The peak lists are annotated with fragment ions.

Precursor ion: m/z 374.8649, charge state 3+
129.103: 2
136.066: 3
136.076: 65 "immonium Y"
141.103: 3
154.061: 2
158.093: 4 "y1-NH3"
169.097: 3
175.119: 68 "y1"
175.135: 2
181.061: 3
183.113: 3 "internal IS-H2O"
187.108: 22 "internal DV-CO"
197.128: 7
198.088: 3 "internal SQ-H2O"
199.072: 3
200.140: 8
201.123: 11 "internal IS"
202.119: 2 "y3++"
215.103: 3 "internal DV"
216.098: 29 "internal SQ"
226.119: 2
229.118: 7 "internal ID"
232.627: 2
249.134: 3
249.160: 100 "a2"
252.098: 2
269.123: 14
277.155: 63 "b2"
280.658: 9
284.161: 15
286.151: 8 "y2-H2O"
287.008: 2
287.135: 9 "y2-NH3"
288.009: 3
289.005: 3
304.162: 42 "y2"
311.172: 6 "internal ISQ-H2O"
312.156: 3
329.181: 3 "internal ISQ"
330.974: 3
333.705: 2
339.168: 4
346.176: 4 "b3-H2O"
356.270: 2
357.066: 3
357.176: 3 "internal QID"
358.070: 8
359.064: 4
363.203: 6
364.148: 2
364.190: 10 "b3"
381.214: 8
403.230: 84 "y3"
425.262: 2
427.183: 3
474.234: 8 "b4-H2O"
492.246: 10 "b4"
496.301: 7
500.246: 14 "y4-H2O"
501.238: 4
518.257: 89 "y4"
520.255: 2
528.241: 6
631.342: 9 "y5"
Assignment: YISQIDVER (prob. 0.99)
Formula: C49H79N13O17
Precursor error: +1.1 ppm
Matched intensity: 81%
Cleavages seen: 7 of 8
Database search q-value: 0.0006
Protein match: Small ribosomal subunit protein uS15 (rpsO, P9WH55)
Protein positions: 69-77
Taxon: Mycobacterium tuberculosis

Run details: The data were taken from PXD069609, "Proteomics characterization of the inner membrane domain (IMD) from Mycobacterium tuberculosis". Organism: Mycobacterium tuberculosis TBR27. Recorded for this sample: material: inner membrane domain fraction; medium: Middlebrook 7H9 with OADC. Protein digestion was performed with trypsin. The data come from Q Exactive.